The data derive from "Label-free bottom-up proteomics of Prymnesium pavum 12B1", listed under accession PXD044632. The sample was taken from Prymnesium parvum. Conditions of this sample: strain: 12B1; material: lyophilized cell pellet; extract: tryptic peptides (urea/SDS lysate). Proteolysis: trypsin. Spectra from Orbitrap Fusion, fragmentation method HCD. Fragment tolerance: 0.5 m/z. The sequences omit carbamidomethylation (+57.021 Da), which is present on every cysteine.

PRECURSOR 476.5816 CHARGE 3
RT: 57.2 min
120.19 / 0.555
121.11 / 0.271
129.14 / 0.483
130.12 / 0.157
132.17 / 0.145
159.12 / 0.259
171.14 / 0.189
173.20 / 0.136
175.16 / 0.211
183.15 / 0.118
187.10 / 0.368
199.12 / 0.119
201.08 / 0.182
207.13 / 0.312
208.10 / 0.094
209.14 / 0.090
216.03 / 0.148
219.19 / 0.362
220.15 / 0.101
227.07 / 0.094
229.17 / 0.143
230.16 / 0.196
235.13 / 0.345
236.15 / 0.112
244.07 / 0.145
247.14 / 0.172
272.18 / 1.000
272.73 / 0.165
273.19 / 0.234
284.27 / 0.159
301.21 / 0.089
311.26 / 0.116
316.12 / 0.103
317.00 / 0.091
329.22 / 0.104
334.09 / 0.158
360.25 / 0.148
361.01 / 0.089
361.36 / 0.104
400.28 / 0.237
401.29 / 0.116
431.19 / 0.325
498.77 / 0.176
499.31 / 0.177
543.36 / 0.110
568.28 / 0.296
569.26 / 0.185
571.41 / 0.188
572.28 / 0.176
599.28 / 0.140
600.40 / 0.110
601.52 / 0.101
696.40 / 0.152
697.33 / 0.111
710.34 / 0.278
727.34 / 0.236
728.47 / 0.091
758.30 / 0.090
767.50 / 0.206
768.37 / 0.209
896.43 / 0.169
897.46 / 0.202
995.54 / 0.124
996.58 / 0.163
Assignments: imm(F) 120.19, a2 159.12, y1 175.16, b2 187.10, y2-17 272.18, b3-18 316.12, b3 334.09, y3 360.25, y4 431.19, b9(2+) 499.31, y5 568.28, y6 696.40, y7 767.50, y8 896.43, y9 995.54
Putative peptide: VSFVVEAQHAANR
Certainty: firm, 99%
Next best: -
Molecular formula: C62H98N20O19; Monoisotopic mass: 1426.7317 Da; Matched intensity: 34%; Bond coverage: 10 of 12; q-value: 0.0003; Protein: Uncharacterized protein (AB1Y20_012749, A0AB34IIR4); Protein positions: 70-82; Protein's organism: Prymnesium parvum; Residues the ladder does not order: V1-S2, A11-N12